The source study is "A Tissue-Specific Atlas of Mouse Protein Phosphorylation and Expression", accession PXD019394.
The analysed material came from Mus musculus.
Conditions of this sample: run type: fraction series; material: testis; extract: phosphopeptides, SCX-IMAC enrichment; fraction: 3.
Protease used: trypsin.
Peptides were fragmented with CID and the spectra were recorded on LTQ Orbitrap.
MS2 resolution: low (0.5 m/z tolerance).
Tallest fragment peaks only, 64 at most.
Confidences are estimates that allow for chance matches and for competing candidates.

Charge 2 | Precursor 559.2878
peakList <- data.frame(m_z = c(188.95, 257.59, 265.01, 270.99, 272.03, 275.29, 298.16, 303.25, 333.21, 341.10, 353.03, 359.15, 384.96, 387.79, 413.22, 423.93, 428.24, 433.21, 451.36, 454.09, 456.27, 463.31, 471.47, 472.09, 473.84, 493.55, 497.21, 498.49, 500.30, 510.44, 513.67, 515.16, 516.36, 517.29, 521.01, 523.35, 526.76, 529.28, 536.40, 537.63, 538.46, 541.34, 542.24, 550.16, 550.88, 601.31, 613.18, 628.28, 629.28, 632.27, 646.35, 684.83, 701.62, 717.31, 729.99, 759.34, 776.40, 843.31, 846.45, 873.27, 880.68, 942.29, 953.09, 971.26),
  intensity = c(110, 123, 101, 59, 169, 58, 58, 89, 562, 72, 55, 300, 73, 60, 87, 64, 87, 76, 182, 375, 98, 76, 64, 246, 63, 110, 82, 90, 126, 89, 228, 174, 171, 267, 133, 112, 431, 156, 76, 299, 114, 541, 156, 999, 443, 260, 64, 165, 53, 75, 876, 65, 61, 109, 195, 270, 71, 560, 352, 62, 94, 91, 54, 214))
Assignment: [Carbamyl]-DLSLEEIQK (confidence 90%)
Formula: C47H80N12O19 | Calculated monoisotopic mass: 1116.5663 Da | Error: -4.7 ppm | Explained intensity: 44% | Backbone bonds with an ion: 6 of 8 | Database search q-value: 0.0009 | Order not shown by the fragments: D1-L2, E6-I7
Fragment assignments: 272.03 b2; 275.29 y2; 341.10 b3-H2O; 359.15 b3; 423.93 y7^2+; 454.09 b4-H2O; 472.09 b4; 517.29 y4; 550.16 parent-H2O^2+; 601.31 b5; 628.28 y5-H2O; 646.35 y5; 759.34 y6; 843.31 b7; 846.45 y7; 971.26 b8